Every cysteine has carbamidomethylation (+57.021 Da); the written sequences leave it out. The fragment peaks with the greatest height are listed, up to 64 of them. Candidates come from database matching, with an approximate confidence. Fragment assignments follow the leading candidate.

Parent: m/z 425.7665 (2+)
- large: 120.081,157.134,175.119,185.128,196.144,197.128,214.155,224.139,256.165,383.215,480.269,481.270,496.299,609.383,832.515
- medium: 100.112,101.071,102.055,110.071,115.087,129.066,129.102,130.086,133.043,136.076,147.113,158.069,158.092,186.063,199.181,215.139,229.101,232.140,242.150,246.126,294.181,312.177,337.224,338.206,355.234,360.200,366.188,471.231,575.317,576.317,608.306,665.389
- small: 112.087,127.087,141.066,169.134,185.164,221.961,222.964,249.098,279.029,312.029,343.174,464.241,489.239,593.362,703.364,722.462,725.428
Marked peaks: 175.119 [y1 +R], 312.177 [y2 +H], 383.215 [y3 +A], 496.299 [y4 +L], 609.383 [y5 +L], 722.462 [y6 +L], 242.150 [b2 +QL], 355.234 [b3 +L], 158.092 [y1-NH3], 366.188 [y3-NH3], 224.139 [b2-H2O], 337.224 [b3-H2O], 338.206 [b3-NH3], 101.071 [a1], 214.155 [a2], 110.071 [imm(H)], 112.087 [imm(R-NH3)]
Peptide candidates:
1. QLLLAHR, probability 99%
Elemental formula: C38H67N13O9; Bond coverage: 6 of 6; Neutral mass: 849.518 Da; Residues whose order the peaks leave open: none

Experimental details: Peptides were generated by digestion with trypsin. The experiment used Orbitrap Fusion as its mass spectrometer. These are deconvoluted peaks, so an ion of higher charge, the precursor included, can appear at its 1+ m/z.